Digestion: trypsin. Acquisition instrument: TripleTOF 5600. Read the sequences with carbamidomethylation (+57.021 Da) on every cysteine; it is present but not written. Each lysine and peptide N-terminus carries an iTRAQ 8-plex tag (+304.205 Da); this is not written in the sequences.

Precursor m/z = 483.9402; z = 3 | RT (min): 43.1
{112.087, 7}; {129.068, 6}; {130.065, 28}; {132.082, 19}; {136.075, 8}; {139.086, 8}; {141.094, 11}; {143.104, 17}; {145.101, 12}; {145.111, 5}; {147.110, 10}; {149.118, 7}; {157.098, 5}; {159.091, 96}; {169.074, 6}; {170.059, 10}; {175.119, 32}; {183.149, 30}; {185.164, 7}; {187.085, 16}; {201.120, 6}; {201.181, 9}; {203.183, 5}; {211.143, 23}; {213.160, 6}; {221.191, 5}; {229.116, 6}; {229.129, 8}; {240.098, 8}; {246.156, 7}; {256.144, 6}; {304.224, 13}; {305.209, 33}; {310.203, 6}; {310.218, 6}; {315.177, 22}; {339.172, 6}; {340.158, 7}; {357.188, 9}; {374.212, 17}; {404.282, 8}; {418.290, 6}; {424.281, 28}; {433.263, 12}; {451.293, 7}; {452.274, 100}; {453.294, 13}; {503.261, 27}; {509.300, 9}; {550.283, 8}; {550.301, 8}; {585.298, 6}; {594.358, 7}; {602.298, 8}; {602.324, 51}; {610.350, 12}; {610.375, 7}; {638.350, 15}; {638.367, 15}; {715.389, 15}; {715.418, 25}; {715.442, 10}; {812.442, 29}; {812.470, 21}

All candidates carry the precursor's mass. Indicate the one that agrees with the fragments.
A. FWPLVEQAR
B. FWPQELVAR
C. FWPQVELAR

A, sequence FWPLVEQAR.

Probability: 0.99
Matched peaks:
R-NH3 immonium	112.09
W immonium	159.09
y1	175.12
int. PL-CO	183.15
int. LV-CO	185.16
int. PL	211.14
int. LV	213.16
int. VE	229.12
y2-NH3	229.13
y2	246.16
y3-NH3	357.19
y3	374.21
a1	424.28
b1	452.27
y4	503.26
y5-NH3	585.30
y5	602.32
a2	610.38
int. PLVEQA	638.35
b2	638.37
y6	715.42
y7	812.47